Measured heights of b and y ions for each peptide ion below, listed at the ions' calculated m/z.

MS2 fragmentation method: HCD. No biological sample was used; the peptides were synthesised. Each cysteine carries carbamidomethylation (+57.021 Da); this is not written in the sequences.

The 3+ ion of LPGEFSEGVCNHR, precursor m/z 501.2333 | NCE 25
175.1190(3) y1
211.1441(6) b2
293.6294(8) y4++
312.1779(3) y2
371.6743(8) y6++
426.2208(8) y3
479.7116(6) y8++
553.2458(17) y9++
586.2515(25) y4
617.7671(6) y10++
646.2778(78) y11++
694.8042(100) y12++
742.3413(8) y6
817.3727(6) b8
958.4160(3) y8

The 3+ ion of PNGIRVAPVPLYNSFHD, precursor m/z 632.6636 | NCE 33
134.0448(16) y1
212.1030(17) b2
269.1244(5) b3
269.6584(4) b5++
271.1037(60) y2
319.1927(9) b6++
354.7112(50) b7++
403.2376(52) b8++
418.1721(12) y3
452.7718(9) b9++
496.7273(56) y8++
501.2982(9) b10++
505.2041(21) y4
619.2471(25) y5
637.3780(9) b6
708.4152(55) b7
782.3104(73) y6
895.3945(32) y7
904.5363(100) b9
992.4472(69) y8

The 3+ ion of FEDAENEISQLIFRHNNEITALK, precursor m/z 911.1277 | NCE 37
147.1128(38) y1
260.1969(31) y2
277.1183(76) b2
331.2340(30) y3
392.1452(100) b3
432.2816(51) y4
463.1823(12) b4
545.3657(14) y5
592.2249(5) b5
598.3307(3) y10++
671.8649(5) y11++
674.4083(4) y6
728.4070(9) y12++
788.4512(6) y7
835.3104(5) b7
848.9783(7) y14++
892.4943(29) y15++
902.4942(6) y8
949.0363(14) y16++
1013.5576(10) y17++
1039.5531(9) y9
1070.5791(11) y18++
1135.1003(4) y19++
1170.6189(5) y20++
1195.6542(7) y10
1228.1324(6) y21++
1342.7227(10) y11
1455.8066(6) y12
1568.8907(6) y13
1783.9813(7) y15